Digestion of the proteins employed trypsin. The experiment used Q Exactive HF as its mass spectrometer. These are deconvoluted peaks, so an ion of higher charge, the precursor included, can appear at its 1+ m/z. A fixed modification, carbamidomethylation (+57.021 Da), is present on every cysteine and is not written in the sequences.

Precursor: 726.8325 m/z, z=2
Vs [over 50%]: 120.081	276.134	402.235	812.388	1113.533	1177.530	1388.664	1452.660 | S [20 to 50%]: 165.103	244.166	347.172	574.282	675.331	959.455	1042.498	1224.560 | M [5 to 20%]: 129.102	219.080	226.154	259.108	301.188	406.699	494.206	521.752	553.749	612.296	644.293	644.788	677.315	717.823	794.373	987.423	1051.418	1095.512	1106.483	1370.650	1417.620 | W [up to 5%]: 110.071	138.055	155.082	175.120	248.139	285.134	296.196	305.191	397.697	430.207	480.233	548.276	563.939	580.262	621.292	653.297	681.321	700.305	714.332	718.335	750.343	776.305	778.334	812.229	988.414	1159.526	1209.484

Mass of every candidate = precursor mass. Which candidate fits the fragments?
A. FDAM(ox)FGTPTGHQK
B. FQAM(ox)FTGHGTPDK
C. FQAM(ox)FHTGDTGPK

FQAM(ox)FHTGDTGPK, candidate C. Count the b and y ions that match: 1 for A, 11 for B and 19 for C.

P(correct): 99%
Fragment annotation: 1452.660 (parent), 402.235 (y4), 1177.530 (y11), 1113.533 (y11-CH4SO), 120.081 (immonium F), 276.134 (b2), 812.388 (y8), 675.331 (y7), 959.455 (y9), 347.172 (b3), 1042.498 (y10-CH4SO), 244.166 (y2), 574.282 (y6), 301.188 (y3), 644.788 (y12-NH3 2+), 259.108 (b2-NH3), 1051.418 (b9), 129.102 (y1-H2O), 717.823 (parent-H2O 2+), 494.206 (b4), 1106.483 (y10), 644.293 (y12-H2O 2+), 553.749 (y10 2+), 219.080 (int. AM(ox)), 406.699 (y8 2+), 226.154 (y2-H2O), 521.752 (y10-CH4SO 2+), 794.373 (y8-H2O), 110.071 (immonium H), 653.297 (y12 2+), 778.334 (b6), 480.233 (y9 2+), 1159.526 (y11-H2O), 714.332 (b6-CH4SO), 580.262 (y11-H2O 2+), 750.343 (a6), 1209.484 (b11), 430.207 (b4-CH4SO), 397.697 (y8-H2O 2+), 155.082 (int. GP), 248.139 (a2), 285.134 (int. FH)